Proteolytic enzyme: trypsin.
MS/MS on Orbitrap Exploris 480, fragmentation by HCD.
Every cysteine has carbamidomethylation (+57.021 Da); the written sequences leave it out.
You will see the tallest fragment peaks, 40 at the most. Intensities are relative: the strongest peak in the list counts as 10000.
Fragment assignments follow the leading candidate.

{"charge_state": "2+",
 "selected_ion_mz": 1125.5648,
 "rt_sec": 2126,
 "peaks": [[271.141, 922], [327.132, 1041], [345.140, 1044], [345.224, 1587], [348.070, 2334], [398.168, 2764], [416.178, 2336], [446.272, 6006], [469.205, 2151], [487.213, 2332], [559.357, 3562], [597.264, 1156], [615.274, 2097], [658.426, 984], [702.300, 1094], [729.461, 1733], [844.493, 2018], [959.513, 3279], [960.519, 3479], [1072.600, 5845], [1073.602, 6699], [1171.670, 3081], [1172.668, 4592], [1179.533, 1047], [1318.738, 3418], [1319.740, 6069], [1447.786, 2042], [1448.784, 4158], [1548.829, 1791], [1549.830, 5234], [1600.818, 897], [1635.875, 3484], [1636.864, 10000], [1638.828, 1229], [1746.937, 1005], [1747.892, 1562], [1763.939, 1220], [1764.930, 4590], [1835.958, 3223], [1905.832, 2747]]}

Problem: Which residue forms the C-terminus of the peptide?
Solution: Arginine, written R.

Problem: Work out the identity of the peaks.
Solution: AAQ internal 271.141 | b4-H2O 327.132 | b4 345.140 | y3 345.224 | b5-H2O 398.168 | b5 416.178 | y4 446.272 | b6-H2O 469.205 | b6 487.213 | y5 559.357 | b7-H2O 597.264 | b7 615.274 | y6 658.426 | b8 702.300 | y7 729.461 | y8 844.493 | y9 959.513 | y9 13C 960.519 | y10 1072.600 | y10 13C 1073.602 | y11 1171.670 | y12 1318.738 | y13 1447.786 | y14 1548.829 | y15 1635.875 | y16 1763.939

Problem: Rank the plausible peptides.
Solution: SEAGAAQSTEFVLDDAVITLGR
Certainty: almost certain

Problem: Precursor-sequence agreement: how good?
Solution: The m/z should be 1125.5661 in theory, so the error is -1.1 ppm.

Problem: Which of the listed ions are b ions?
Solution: b4, b5, b6, b7 and b8.

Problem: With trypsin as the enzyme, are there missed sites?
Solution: There are none.

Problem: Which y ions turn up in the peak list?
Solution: y3, y4, y5, y6, y7, y8, y9, y10, y11, y12, y13, y14, y15 and y16.